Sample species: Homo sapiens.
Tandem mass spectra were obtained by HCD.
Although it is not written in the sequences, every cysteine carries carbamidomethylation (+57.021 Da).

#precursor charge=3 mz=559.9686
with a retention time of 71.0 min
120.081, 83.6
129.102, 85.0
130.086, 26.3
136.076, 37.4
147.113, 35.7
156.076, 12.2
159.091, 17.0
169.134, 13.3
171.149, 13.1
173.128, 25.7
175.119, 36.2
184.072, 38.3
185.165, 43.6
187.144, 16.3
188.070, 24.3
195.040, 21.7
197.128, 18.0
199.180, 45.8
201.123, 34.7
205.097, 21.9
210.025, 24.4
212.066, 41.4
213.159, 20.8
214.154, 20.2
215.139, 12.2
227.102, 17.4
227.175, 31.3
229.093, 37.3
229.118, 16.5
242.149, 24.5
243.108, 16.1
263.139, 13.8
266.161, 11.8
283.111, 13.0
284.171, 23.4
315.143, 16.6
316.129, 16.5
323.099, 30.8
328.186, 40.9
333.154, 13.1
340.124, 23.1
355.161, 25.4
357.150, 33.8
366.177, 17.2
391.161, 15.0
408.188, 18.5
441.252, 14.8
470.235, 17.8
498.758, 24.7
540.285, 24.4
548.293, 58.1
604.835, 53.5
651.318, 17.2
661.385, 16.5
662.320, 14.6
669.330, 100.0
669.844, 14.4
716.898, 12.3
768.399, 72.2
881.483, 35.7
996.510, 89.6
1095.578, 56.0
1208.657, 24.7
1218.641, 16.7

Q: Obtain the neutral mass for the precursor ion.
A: 1676.884 Da, obtained as 3 × (m/z − 1.00728).

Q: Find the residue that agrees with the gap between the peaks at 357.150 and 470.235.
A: The peaks are 113.085 apart, matching leucine or isoleucine (L/I) with residue mass 113.084.

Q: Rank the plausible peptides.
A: NNQIIVDLVEQQHK
Estimated probability: 99%
Alternatives: -

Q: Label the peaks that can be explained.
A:
- y5, 669.33
- y8, 996.51
- y1-H2O, 129.10
- y6, 768.40
- y9^2, 548.29
- y9, 1095.58
- y10^2, 604.84
- internal II-CO, 199.18
- internal IV-CO, 185.17
- b2-NH3, 212.07
- internal IVD, 328.19
- b2, 229.09
- y7, 881.48
- y1, 147.11
- internal DL-CO, 201.12
- b3, 357.15
- internal II, 227.18
- y1-NH3, 130.09
- y8^2, 498.76
- y10, 1208.66
- internal QI, 242.15
- y4, 540.29
- y2, 284.17
- b3-NH3, 340.12
- internal IV, 213.16
- internal QI-CO, 214.15
- b4, 470.24
- y5-H2O, 651.32
- internal DL, 229.12
- internal NQ, 243.11
- y11^3, 441.25
- y12-NH3^2, 716.90
- y2-H2O, 266.16